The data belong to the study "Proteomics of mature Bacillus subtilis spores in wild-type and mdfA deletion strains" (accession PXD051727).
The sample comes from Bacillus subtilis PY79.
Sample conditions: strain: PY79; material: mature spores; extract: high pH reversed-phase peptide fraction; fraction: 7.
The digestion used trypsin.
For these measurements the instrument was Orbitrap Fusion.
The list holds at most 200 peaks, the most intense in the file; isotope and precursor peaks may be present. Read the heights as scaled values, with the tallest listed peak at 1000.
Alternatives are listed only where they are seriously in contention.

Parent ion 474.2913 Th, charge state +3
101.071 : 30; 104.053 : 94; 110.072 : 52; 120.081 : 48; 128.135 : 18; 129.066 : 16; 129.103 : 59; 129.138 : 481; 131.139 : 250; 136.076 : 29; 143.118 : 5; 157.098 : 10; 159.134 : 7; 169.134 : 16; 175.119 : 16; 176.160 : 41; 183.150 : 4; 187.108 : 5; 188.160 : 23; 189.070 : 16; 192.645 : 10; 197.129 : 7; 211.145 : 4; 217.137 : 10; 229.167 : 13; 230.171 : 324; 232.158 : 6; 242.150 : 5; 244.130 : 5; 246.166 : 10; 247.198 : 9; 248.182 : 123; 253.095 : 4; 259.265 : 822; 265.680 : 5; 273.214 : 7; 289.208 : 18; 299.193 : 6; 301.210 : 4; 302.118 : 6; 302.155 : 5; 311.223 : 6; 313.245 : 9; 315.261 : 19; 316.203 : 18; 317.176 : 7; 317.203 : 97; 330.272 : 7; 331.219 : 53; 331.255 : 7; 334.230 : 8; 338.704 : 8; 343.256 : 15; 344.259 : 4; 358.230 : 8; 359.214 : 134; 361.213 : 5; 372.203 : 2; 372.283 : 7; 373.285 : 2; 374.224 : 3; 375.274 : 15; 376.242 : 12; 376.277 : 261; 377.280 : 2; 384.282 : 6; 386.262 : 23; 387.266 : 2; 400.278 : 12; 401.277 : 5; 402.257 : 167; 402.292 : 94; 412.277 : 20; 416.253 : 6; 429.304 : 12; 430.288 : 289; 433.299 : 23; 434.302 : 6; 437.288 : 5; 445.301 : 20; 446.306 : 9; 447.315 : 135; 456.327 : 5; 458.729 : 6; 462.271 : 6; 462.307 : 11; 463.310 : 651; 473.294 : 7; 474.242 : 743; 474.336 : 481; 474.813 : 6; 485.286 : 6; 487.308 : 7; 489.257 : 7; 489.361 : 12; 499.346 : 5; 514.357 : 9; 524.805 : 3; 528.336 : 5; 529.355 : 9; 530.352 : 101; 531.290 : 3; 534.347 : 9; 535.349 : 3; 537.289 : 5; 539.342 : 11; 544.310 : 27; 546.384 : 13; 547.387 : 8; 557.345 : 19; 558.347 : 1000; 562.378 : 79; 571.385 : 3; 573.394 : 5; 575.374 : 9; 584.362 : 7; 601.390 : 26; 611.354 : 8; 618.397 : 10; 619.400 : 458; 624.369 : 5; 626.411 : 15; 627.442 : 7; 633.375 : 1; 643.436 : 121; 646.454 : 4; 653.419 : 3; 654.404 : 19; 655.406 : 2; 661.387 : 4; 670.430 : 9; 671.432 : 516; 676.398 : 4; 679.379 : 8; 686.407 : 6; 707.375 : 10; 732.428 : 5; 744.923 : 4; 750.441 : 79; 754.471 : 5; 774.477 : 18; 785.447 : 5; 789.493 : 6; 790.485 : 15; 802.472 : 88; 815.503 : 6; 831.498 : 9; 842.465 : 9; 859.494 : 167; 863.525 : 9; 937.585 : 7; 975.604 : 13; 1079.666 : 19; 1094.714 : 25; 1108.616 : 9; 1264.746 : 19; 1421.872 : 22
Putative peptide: [+229.1629]-SIQLMGVSK[+229.1629]
How sure: 0.99
Modified residues: a TMT 6/10/11-plex tag on the N-terminus and a TMT 6/10/11-plex tag on K9
Mass error: -0.3 ppm
Explained intensity: 59%
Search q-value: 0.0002
Protein: Glucose uptake protein GlcU (glcU, P40420)
Species: Bacillus subtilis
Measured neutral mass: 1419.852 Da
Assignments: immonium Q at 101.071, immonium M at 104.053, reporter at 128.135, GV-CO internal at 129.103, reporter at 129.138, reporter at 131.139, GV internal at 157.098, VS internal at 187.108, MG internal at 189.070, tag ion at 230.171, y2 2+ at 232.158, IQ internal at 242.150, GVS internal at 244.130, a1 at 289.208, LMG internal at 302.155, b1 at 317.203, y1 at 376.277, y1 M+1 at 377.280, a2 at 402.292, b2-H2O at 412.277, b2 at 430.288, y2-H2O at 445.301, y2-H2O M+1 at 446.306, y2 at 463.310, a3 at 530.352, b3 at 558.347, y3 at 562.378, y4-H2O at 601.390, y4 at 619.400, a4 at 643.436, b4-H2O at 653.419, b4-NH3 at 654.404, b4-NH3 M+1 at 655.406, b4 at 671.432, y5-H2O at 732.428, y5 at 750.441, a5 at 774.477, b5-NH3 at 785.447, b5 at 802.472, a6 at 831.498, b6-NH3 at 842.465, b6 at 859.494, y6 at 863.525